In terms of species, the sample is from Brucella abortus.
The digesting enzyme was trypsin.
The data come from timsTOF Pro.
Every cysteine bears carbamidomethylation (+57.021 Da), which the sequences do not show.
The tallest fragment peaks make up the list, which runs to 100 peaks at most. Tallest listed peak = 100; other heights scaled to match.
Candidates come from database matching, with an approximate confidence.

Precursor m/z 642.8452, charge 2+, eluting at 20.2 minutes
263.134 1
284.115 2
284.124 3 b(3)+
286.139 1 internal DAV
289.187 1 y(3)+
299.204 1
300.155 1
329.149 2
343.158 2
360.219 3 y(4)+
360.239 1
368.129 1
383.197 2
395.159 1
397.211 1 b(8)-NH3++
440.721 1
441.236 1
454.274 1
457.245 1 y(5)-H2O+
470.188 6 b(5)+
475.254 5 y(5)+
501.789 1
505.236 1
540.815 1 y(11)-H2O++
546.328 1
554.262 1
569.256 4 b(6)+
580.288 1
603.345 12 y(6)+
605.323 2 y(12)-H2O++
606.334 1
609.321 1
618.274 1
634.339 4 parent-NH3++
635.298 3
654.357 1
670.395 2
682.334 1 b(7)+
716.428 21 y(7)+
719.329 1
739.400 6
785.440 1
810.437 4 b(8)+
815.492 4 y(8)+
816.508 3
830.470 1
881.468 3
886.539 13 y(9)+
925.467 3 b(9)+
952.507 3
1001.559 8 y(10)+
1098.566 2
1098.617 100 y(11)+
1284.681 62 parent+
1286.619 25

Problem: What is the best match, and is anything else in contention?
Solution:
#1 GEPDAVLKDAAAK (confidence 0.99)

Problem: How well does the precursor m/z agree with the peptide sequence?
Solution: The calculated m/z equals 642.8433; accordingly, the error equals +2.9 ppm.

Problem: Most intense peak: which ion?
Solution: The ion observed at m/z 1098.617 is y(11)+. It represents the last 11 residues (PDAVLKDAAAK), charge 1+.

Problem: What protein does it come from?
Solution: Putative binding protein BruAb2_0484 (BruAb2_0484, Q578M8), residues 392 to 404.